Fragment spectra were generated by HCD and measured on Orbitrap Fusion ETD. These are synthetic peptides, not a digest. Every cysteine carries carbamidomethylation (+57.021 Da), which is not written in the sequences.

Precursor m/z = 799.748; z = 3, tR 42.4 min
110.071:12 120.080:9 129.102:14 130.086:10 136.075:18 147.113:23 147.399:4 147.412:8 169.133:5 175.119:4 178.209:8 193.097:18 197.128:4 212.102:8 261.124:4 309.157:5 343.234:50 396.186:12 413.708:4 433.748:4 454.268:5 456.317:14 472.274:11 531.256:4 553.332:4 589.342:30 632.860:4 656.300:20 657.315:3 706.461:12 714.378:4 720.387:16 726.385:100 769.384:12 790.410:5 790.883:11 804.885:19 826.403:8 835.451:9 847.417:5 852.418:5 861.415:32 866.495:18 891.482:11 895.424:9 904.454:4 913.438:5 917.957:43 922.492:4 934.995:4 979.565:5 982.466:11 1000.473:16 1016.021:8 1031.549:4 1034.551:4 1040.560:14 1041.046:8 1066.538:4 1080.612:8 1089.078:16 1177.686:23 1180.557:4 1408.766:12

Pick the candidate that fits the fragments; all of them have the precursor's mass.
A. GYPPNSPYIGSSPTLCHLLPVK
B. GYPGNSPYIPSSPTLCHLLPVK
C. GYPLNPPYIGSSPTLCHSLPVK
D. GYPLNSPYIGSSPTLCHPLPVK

Candidate A.

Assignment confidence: 0.99
Annotation: immonium H = 110.071, y1-H2O = 129.102, y1-NH3 = 130.086, immonium Y = 136.075, y1 = 147.113, a2 = 193.097, internal-PPN = 309.157, y3 = 343.234, internal-PPNS = 396.186, y7(2+) = 433.748, y4 = 456.317, y10(2+) = 589.342, y11(2+) = 632.860, internal-PPNSPY = 656.300, y6 = 706.461, y20(3+) = 726.385, y7 = 866.495, y16(2+) = 891.482, y17(2+) = 934.995, y8 = 979.565, y19-H2O(2+) = 1031.549, y19(2+) = 1040.560, y19(2+) M+1 = 1041.046, y9 = 1080.612, y20(2+) = 1089.078, y10 = 1177.686, y13 = 1408.766